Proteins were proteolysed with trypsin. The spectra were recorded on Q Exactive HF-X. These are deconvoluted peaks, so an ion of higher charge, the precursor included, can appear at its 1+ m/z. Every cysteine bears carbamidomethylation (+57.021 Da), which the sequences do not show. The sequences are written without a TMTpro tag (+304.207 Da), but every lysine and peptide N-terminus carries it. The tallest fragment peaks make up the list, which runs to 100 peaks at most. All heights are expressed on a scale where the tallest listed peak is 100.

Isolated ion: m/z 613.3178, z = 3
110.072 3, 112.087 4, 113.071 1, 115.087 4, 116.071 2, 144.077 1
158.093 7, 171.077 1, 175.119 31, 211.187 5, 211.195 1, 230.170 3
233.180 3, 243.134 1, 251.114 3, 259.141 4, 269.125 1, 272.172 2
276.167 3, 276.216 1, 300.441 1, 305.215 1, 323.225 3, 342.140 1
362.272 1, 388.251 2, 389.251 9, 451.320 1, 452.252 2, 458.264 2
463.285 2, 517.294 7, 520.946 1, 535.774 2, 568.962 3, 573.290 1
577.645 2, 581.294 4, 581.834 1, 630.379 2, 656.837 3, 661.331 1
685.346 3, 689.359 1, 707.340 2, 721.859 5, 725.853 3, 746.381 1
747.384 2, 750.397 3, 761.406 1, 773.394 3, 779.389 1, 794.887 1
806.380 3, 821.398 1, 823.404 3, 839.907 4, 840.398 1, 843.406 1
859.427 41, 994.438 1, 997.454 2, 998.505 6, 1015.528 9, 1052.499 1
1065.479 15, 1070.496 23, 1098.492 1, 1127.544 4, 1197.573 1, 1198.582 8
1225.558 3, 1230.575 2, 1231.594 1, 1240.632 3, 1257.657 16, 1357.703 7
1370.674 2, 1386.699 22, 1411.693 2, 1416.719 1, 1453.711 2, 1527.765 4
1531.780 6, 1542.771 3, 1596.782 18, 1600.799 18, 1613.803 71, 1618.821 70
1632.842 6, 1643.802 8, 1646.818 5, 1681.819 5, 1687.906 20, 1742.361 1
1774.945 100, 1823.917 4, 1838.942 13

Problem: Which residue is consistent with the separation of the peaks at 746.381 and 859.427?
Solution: The match is proline (P) with oxidation: gap 113.046, residue mass 113.048.

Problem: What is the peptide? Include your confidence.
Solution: M(+15.99)ELERP(+15.99)GGNEITR - 90%

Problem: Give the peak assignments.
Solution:
immonium R-NH3	112.087
y1-NH3	158.093
y1	175.119
y2-NH3	259.141
y2	276.167
tag ion	305.215
internal P(+15.99)GGN	342.140
y3	389.251
b1	452.252
b2-CH4SO	517.294
b2	581.294
b3-CH4SO	630.379
y12-NH3++	685.346
y6	689.359
y7	746.381
y8	859.427
y9-NH3	998.505
y9	1015.528
y10-NH3	1127.544
y11-NH3	1240.632
y11	1257.657
y12	1386.699

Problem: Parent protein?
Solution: Fibrinogen alpha chain (FGA, P02671), residues 259 to 271.

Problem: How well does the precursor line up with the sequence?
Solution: Since the calculated m/z is 613.3181, the error works out to -0.5 ppm.

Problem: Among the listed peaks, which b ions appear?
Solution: b1 and b2.

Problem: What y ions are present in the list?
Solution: y1, y2, y3, y6, y7, y8, y9, y11 and y12.